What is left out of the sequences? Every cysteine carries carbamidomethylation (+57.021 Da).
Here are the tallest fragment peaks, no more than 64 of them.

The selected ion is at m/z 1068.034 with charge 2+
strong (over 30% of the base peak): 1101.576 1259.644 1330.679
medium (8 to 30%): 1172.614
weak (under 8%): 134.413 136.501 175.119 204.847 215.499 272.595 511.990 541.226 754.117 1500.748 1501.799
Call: FENPFGLASAPPTTNTAMIR, very likely
Modified residues: none; Calculated monoisotopic mass: 2134.0517 Da; Cleavages seen: 5 of 19; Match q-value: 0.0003; Taxon: Trichoplusia ni; Measured neutral mass: 2134.053 Da; Residues the ladder does not order: F1-L7, P11-I19
Assigned peaks: 175.119: y1+, 1101.576: y10+, 1172.614: y11+, 1259.644: y12+, 1330.679: y13+

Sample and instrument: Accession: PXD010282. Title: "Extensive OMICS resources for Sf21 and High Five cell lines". The study's record names Spodoptera frugiperda and Trichoplusia ni. Cell pellets lysed by sonication in RapiGest, reduced/alkylated, TCA precipitated, LysC/trypsin digested, HLB desalted, offline high-pH RP fractionation into 10 pooled fractions; nanoLC-MS/MS DDA HCD on Orbitrap Fusion Lumos. Experimental condition: strain: High Five; material: cells; extract: tryptic peptides, high pH reversed-phase prefractionated; method: MaxQuant Andromeda peak list, HCD FTMS. Cleaved with trypsin. The software merged each recognised isotope cluster into one peak at charge 1.